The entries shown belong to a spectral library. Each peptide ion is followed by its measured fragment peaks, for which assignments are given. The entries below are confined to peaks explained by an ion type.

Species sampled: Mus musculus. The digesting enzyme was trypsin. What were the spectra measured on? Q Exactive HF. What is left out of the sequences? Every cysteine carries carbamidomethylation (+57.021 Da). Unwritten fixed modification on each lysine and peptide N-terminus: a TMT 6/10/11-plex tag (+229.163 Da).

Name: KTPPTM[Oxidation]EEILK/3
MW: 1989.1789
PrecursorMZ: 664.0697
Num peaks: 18
102.056 3 imm(E)
230.171 100 intact tag
294.218 9 b1²⁺
335.737 3 b2-H2O²⁺
344.742 15 b2²⁺
376.276 48 y1
489.361 29 y2
492.319 8 b5²⁺
587.430 14 b1
602.445 15 y3
642.735 6 parent-CH4SO³⁺
660.481 6 a2
688.477 9 b2
731.490 9 y4
842.519 3 y5-H2O
860.529 7 y5
943.567 7 y6-CH4SO
1238.723 6 y9-CH4SO
Certainty: near certain